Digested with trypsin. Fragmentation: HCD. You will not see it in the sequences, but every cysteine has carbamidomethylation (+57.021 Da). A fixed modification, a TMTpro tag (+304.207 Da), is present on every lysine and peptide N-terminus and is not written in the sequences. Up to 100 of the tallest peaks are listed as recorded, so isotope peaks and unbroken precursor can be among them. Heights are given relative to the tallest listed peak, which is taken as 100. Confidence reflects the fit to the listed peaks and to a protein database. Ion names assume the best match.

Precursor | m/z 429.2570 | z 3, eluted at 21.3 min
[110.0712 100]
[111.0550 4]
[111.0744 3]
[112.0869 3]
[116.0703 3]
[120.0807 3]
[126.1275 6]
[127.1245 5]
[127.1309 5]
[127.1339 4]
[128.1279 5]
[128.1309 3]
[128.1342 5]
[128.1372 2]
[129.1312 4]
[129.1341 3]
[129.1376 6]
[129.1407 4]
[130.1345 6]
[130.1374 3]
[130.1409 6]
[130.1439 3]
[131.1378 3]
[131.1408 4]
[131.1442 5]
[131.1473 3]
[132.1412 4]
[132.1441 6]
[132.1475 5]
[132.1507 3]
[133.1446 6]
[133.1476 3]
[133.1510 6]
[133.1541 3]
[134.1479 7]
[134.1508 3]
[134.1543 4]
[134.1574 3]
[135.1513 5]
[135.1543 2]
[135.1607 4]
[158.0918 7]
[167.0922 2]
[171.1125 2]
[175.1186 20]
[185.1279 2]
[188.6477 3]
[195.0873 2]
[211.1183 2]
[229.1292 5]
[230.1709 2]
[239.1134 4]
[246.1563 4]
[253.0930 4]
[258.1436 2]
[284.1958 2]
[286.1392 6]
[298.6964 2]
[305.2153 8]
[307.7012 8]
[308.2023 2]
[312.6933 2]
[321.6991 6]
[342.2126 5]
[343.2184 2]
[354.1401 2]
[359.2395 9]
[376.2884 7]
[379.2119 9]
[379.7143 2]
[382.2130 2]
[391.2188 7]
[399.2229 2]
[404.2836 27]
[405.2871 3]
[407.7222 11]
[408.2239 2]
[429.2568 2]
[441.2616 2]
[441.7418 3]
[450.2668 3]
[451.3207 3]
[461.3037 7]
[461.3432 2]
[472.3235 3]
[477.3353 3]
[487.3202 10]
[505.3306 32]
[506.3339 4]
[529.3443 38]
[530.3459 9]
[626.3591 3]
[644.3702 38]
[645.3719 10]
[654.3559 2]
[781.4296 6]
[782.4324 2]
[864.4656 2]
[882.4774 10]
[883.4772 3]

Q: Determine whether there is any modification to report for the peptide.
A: Modifications to report: none.

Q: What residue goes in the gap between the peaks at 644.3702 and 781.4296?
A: A gap of 137.0594 fits histidine (H), residue mass 137.0589.

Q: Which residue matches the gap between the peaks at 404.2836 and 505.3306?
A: The gap is 101.0470, which matches threonine (T), residue mass 101.0477.

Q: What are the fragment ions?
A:
m/z 175.1186: y1
m/z 246.1563: y2
m/z 359.2395: y3
m/z 472.3235: y4
m/z 529.3443: y5
m/z 644.3702: y6
m/z 781.4296: y7
m/z 391.2188: y7++
m/z 882.4774: y8
m/z 441.7418: y8++
m/z 404.2836: b1
m/z 505.3306: b2
m/z 321.6991: b3++
m/z 379.2119: b4++
m/z 407.7222: b5++
m/z 158.0918: y1-NH3
m/z 229.1292: y2-NH3
m/z 342.2126: y3-NH3
m/z 626.3591: y6-H2O
m/z 382.2130: y7-H2O++
m/z 864.4656: y8-H2O
m/z 487.3202: b2-H2O
m/z 312.6933: b3-H2O++
m/z 376.2884: a1
m/z 477.3353: a2
m/z 429.2568: parent+++
m/z 171.1125: int GI
m/z 185.1279: int LA
m/z 211.1183: int TH-CO
m/z 239.1134: int TH
m/z 253.0930: int HD
m/z 284.1958: int GIL
m/z 286.1392: int DGI
m/z 354.1401: int THD
m/z 399.2229: int DGIL
m/z 110.0712: imm H
m/z 112.0869: imm R-NH3
m/z 305.2153: cleaved tag
m/z 126.1275: tag reporter
m/z 127.1245: tag reporter
m/z 127.1309: tag reporter
m/z 127.1339: tag reporter
m/z 128.1279: tag reporter
m/z 128.1309: tag reporter
m/z 128.1342: tag reporter
m/z 128.1372: tag reporter
m/z 129.1312: tag reporter
m/z 129.1341: tag reporter
m/z 129.1376: tag reporter
m/z 129.1407: tag reporter
m/z 130.1345: tag reporter
m/z 130.1374: tag reporter
m/z 130.1409: tag reporter
m/z 130.1439: tag reporter
m/z 131.1378: tag reporter
m/z 131.1408: tag reporter
m/z 131.1442: tag reporter
m/z 131.1473: tag reporter
m/z 132.1412: tag reporter
m/z 132.1441: tag reporter
m/z 132.1475: tag reporter
m/z 132.1507: tag reporter
m/z 133.1446: tag reporter
m/z 133.1476: tag reporter
m/z 133.1510: tag reporter
m/z 133.1541: tag reporter
m/z 134.1479: tag reporter
m/z 134.1508: tag reporter
m/z 134.1543: tag reporter
m/z 134.1574: tag reporter
m/z 135.1513: tag reporter
m/z 135.1543: tag reporter
m/z 135.1607: tag reporter
m/z 111.0744: imm H isotope
m/z 379.7143: b4++ isotope
m/z 405.2871: b1 isotope
m/z 408.2239: b5++ isotope
m/z 506.3339: b2 isotope
m/z 530.3459: y5 isotope
m/z 645.3719: y6 isotope
m/z 782.4324: y7 isotope
m/z 883.4772: y8 isotope

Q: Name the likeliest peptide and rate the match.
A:
1) VTHDGILAR (prob. 0.99)

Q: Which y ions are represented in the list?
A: y1, y2, y3, y4, y5, y6, y7 and y8.

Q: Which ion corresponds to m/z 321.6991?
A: mz=321.6991; ion=b3++; description=the first 3 residues (VTH), charge 2+

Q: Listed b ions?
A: b1, b2, b3, b4 and b5.

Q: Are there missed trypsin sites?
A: No site was missed.